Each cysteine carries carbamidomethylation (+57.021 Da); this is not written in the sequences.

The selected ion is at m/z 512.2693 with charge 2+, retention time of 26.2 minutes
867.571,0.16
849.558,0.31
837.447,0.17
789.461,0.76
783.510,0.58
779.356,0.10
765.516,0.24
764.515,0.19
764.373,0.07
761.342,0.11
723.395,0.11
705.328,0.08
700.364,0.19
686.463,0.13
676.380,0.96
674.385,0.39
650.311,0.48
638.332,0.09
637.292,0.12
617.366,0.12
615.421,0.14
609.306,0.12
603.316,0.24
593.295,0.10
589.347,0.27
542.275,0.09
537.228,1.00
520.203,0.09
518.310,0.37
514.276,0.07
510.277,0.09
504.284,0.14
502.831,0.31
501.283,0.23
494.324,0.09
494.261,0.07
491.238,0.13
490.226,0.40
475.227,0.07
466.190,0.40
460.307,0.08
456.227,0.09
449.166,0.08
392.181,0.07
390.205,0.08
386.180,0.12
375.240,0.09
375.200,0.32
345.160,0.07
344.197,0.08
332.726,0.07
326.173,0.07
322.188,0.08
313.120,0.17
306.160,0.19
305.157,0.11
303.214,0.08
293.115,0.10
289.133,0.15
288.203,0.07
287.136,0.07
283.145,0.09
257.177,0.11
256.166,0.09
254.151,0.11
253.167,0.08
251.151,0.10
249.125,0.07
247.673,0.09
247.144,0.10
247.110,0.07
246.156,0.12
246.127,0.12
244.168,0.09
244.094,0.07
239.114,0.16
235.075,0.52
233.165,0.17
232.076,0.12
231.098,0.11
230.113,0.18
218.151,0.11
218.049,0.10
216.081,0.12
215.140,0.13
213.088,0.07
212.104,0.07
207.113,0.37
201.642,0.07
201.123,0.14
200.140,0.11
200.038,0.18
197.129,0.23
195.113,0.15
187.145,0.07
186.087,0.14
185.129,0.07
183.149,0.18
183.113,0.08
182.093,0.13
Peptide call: SM[+15.9949]ISAPVFR
Conf.: firm, 99%
Modified residues: oxidation on M2
Elemental formula: C45H74N12O13S
Matched intensity: 19%
Stretches of unproven order: S1-M2, P6-V7, F8-R9
Marked peaks: 322.188 is y2+ | 518.310 is y4+ | 589.347 is y5+ | 676.380 is y6+ | 789.461 is y7+ | 235.075 is b2+ | 501.283 is y4-NH3+
Likely interfering peptide: SFKTEYELACMR/3 at m/z 512.24, with 306.160 is y2+ | 466.190 is y3+ | 537.228 is y4+ | 593.295 is b5+ | 650.311 is y5+ | 779.356 is y6+

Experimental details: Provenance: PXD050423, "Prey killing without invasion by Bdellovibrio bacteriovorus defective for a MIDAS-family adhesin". The peptides come from proteins digested with trypsin. The fragmentation method was HCD, and the measurements were made on Q Exactive.